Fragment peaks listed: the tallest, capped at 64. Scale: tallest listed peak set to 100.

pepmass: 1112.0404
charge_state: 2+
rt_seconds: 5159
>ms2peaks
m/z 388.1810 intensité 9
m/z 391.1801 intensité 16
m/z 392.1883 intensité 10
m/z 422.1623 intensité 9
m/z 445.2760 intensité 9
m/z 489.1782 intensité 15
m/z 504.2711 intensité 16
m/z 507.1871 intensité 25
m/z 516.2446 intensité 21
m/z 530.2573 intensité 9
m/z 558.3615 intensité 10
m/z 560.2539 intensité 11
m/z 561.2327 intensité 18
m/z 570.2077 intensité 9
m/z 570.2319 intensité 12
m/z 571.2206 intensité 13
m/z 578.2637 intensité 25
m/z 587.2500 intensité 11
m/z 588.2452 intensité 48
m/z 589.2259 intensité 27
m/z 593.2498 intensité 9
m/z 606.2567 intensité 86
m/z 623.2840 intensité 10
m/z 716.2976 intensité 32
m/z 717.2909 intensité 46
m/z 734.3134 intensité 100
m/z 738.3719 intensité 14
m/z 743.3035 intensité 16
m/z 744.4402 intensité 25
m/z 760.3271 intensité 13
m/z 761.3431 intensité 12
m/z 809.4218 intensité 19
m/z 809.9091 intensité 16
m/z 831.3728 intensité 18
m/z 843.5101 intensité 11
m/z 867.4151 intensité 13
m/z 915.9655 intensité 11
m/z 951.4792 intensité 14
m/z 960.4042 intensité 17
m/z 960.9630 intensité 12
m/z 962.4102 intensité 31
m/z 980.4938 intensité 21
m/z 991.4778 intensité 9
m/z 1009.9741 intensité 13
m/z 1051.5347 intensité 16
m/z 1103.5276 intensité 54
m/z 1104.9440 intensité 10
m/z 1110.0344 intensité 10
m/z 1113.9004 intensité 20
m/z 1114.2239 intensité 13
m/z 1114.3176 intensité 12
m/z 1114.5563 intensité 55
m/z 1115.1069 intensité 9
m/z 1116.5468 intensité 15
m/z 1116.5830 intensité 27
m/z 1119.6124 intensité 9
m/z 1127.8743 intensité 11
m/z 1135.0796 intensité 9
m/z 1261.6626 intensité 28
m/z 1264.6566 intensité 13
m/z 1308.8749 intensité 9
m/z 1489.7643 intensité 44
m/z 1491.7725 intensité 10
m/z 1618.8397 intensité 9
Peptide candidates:
- SMSSNVQPMPIALESFIDEK (prob. 99%)
Formula: C96H155N23O33S2
Calculated monoisotopic mass: 2222.0599 Da
Share of listed intensity explained: 56%
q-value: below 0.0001
Measured neutral mass: 2222.066 Da
Order not shown by the fragments: S1-S4, P10-I11, S15-F16, D18-K20
Peak annotations:
388.1810	int SSNV
391.1801	y3
489.1782	b5-H2O
504.2711	y4
507.1871	b5
578.2637	a6
588.2452	b6-H2O
589.2259	b6-NH3
606.2567	b6
716.2976	b7-H2O
717.2909	b7-NH3
734.3134	b7
738.3719	y6
809.4218	y14 2+
831.3728	b8
867.4151	y7
915.9655	y16 2+
962.4102	b9
980.4938	y8
1051.5347	y9
1103.5276	prec-NH3 2+
1261.6626	y11
1489.7643	y13

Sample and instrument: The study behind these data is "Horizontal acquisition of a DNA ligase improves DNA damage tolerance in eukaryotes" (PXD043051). The origin of the sample is Adineta vaga. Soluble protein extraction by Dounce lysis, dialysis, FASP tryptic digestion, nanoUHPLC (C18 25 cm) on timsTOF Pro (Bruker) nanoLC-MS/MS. Sample conditions: material: whole animal soluble protein extract. The peptides result from digestion with trypsin. The experiment used timsTOF Pro as its mass spectrometer.